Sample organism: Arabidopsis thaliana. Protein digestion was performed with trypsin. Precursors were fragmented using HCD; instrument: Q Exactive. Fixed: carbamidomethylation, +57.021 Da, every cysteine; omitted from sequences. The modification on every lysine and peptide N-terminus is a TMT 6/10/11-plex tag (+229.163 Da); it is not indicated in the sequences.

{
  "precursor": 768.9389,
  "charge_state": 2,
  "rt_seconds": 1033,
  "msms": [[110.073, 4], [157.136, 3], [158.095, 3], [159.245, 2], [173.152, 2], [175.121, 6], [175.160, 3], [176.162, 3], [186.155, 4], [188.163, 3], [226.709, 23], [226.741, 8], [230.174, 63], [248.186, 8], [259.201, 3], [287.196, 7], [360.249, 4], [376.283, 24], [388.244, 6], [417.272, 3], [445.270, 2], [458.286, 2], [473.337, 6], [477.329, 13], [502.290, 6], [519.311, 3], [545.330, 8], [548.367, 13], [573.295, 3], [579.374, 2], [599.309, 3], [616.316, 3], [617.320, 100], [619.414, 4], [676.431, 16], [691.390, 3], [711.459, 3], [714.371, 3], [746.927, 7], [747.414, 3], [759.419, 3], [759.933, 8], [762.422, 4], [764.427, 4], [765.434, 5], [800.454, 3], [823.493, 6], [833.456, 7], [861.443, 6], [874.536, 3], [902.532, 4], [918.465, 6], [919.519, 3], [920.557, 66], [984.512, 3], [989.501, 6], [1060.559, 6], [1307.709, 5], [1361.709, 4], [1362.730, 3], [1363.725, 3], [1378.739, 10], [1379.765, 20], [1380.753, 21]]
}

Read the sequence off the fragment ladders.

With a charge of 2+, the precursor at m/z 768.9389 amounts to 1535.863 Da as a neutral molecule.

The y series goes from the C-terminus, and its starting value is water plus a proton (19.018):
y1 376.283: +357.265 = K(+229.16)
y2 477.329: +101.046 = T
y3 548.367: +71.038 = A
y4 619.414: +71.047 = A
y5 676.431: +57.017 = G
y6 823.493: +147.062 = F
y7 920.557: +97.064 = P
Remaining mass between the last y ion and MH+: 616.31 = a stretch of undetermined residues

The b ladder begins at 1.007 (a proton) and is read from the N-terminus:
b1 287.196: +286.189 = G with the terminal +229.16
b2 388.244: +101.048 = T
b3 445.270: +57.026 = G
b4 502.290: +57.020 = G
b5 617.320: +115.030 = D
b6 714.371: +97.051 = P
b7 861.443: +147.072 = F
b8 918.465: +57.022 = G
b9 989.501: +71.036 = A
Delta mass, final b ion to full peptide (MH+ minus water): 529.36 = a stretch of undetermined residues

The spectrum matches GTGGDPFGAATK, whose calculated mass is 1535.835 Da.

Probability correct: 99%
Fragment assignments: 376.283: y1 +K | 477.329: y2 +T | 548.367: y3 +A | 619.414: y4 +A | 676.431: y5 +G | 823.493: y6 +F | 920.557: y7 +P | 287.196: b1 +G | 388.244: b2 +T | 445.270: b3 +G | 502.290: b4 +G | 617.320: b5 +D | 714.371: b6 +P | 861.443: b7 +F | 918.465: b8 +G | 989.501: b9 +A | 1060.559: b10 +A | 902.532: y7-H2O | 599.309: b5-H2O | 259.201: a1 | 360.249: a2 | 417.272: a3 | 833.456: a7 | 759.933: prec-H2O++ | 230.174: intact tag